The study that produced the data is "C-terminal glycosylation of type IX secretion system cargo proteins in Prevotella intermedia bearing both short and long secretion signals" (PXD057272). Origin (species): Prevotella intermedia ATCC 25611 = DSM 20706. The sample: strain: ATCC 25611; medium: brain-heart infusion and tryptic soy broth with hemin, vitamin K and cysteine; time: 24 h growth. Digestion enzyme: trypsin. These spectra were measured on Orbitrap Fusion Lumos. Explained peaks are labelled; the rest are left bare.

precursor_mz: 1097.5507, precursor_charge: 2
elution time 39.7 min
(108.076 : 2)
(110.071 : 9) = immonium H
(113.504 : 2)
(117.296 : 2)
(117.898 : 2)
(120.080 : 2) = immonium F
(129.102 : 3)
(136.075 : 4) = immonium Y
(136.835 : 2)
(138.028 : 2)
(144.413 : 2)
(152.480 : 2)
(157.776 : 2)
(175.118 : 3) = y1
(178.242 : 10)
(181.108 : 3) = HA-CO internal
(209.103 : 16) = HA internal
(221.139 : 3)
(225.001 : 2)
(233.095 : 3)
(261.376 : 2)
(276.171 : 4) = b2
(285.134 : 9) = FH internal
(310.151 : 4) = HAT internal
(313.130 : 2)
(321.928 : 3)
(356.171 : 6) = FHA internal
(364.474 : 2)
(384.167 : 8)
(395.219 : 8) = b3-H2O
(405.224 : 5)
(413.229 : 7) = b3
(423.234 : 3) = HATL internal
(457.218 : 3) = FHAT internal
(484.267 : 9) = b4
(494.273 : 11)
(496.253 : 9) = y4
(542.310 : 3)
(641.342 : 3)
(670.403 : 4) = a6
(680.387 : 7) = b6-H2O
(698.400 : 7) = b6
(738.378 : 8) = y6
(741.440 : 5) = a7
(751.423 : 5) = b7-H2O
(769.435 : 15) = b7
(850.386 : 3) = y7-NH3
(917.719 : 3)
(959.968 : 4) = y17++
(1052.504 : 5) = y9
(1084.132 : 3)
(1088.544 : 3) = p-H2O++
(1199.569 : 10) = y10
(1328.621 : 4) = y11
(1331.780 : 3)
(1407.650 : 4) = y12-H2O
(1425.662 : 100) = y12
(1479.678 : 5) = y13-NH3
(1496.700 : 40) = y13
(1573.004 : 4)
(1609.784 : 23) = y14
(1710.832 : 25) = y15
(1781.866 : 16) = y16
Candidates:
1. KFHATLAPEFANELETYGR (99%)
Mods: none | Molecular formula: C100H148N26O30 | Residues whose order the peaks leave open: K1-F2, A11-E13, L14-E15, T16-G18